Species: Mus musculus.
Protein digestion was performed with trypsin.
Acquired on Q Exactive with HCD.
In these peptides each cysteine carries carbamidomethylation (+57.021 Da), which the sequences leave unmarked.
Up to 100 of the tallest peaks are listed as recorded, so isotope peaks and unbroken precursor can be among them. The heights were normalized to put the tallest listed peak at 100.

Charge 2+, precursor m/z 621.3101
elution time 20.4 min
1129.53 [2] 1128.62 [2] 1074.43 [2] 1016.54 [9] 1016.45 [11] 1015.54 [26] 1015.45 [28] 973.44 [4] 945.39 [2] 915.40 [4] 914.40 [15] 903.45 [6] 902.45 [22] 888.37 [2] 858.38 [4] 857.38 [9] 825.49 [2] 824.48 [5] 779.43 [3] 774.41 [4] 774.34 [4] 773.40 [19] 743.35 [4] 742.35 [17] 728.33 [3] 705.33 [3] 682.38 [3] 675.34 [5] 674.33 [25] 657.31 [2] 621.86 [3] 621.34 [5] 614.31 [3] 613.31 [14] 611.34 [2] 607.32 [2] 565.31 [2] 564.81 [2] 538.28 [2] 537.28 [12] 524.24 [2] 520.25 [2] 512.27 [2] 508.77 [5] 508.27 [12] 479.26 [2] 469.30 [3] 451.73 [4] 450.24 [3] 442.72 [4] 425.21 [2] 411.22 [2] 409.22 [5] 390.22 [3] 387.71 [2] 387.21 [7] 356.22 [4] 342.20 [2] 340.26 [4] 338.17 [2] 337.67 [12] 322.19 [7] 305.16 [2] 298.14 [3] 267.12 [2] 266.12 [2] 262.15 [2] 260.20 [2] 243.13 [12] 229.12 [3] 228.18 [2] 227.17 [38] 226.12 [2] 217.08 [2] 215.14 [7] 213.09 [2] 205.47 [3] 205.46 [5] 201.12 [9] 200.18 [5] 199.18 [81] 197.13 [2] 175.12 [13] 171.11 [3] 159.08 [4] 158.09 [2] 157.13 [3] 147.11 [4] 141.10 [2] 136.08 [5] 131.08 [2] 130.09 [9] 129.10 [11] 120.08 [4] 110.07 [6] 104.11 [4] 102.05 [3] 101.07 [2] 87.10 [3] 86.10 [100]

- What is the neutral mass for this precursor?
  Multiplying (m/z − 1.00728) by 2 gives a neutral mass of 1240.606 Da.

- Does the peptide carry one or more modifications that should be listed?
  Yes. What should be reported: deamidation on N5.

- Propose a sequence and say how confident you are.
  {"LITGN[Deamidated]EYQFR": "almost certain"}

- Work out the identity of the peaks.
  {"86.10": "immonium L/I", "87.10": "immonium L/I iso1", "101.07": "immonium Q", "102.05": "immonium E", "120.08": "immonium F", "131.08": "internal-TG-CO", "136.08": "immonium Y", "158.09": "y1-NH3", "159.08": "internal-TG", "175.12": "y1", "197.13": "internal-IT-H2O", "199.18": "a2", "200.18": "a2 iso1", "215.14": "internal-IT", "227.17": "b2", "228.18": "b2 iso1", "305.16": "y2-NH3", "322.19": "y2", "450.24": "y3", "613.31": "y4", "614.31": "y4 iso1", "742.35": "y5", "743.35": "y5 iso1", "857.38": "y6", "858.38": "y6 iso1", "914.40": "y7", "915.40": "y7 iso1", "1015.45": "y8", "1016.45": "y8 iso1"}

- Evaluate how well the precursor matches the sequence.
  Calc. m/z 621.3117, error -2.5 ppm.